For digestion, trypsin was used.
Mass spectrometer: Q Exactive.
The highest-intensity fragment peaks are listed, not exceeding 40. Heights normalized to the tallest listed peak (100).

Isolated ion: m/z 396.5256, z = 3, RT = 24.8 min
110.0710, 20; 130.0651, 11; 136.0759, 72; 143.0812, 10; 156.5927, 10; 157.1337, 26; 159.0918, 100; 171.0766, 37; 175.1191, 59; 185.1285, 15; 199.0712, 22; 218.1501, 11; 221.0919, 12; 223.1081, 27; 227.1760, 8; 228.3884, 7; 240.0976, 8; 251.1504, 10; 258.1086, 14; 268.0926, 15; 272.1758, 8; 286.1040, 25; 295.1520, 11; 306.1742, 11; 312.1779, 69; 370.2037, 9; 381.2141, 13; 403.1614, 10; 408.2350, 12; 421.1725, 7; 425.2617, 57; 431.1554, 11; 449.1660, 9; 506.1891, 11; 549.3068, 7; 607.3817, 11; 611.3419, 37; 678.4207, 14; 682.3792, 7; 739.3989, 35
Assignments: y1 +R 175.1191; y2 +H 312.1779; y2^2 156.5927; y3 +L 425.2617; y4 +W 611.3419; y4^2 306.1742; y5 +A 682.3792; y6 +G 739.3989; y6^2 370.2037; b2 +[Delta:H(2)C(2)]-DG 199.0712; b3 +S 286.1040; b4 +Y 449.1660; b5 +G 506.1891; y2-NH3 295.1520; y3-NH3 408.2350; b3-H2O 268.0926; b4-H2O 431.1554; a2 171.0766; a3 258.1086; a4 421.1725; int. YG 221.0919; int. LH 251.1504; Imm-H 110.0710; Imm-Y 136.0759; Imm-W 159.0918
First choice: [Delta:H(2)C(2)]-DGSYGAWLHR [very likely]
Modified residues: an acetaldehyde adduct on the N-terminus | Precursor error: +2.5 ppm | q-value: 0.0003 | Observed mass: 1186.555 Da | Residues the ladder does not order: D1-G2